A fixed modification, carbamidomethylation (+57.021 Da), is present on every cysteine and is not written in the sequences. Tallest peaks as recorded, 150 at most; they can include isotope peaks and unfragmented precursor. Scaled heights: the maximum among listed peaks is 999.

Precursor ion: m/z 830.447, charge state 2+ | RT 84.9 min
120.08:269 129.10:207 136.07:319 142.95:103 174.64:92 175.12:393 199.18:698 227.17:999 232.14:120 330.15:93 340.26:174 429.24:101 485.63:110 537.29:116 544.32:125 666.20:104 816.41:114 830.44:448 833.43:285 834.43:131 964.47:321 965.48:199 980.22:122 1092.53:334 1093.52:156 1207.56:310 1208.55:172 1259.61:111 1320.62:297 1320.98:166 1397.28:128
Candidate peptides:
  ILILDGAMGTMIQQR | 0.99
Formula: C71H126N20O21S2
Monoisotopic mass: 1658.8848 Da
Share of listed intensity explained: 68%
Bonds covered: 8 of 14
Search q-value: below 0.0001
Source protein: Methionine synthase (metH, A0A0K2GCU2)
Protein's organism: Nitrospira moscoviensis
Observed mass: 1658.879 Da
Stretches of unproven order: G6-A7, G9-M11, I12-Q14
Fragment matches:
| m/z | ion |
|---|---|
| 175.12 | y1+ |
| 199.18 | a2+ |
| 227.17 | b2+ |
| 340.26 | b3+ |
| 544.32 | y4+ |
| 816.41 | y7-NH3+ |
| 830.44 | parent++ |
| 833.43 | y7+ |
| 834.43 | y7+ isotope |
| 964.47 | y8+ |
| 965.48 | y8+ isotope |
| 1092.53 | y10+ |
| 1093.52 | y10+ isotope |
| 1207.56 | y11+ |
| 1320.62 | y12+ |

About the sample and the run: The origin of the sample is Nitrospira moscoviensis. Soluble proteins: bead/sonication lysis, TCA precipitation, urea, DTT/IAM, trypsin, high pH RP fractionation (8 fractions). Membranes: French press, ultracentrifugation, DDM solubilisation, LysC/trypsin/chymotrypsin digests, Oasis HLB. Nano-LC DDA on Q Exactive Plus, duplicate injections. The sample: run type: fraction series; strain: M-1; genome: NZ_CP011801.1; material: cells; medium: NOB mineral salts medium with nitrite; setting: membrane bioreactor, steady state; extract: soluble protein fraction, high pH reversed-phase fractionated; fraction: high pH fraction 8. Protease for the digest: trypsin.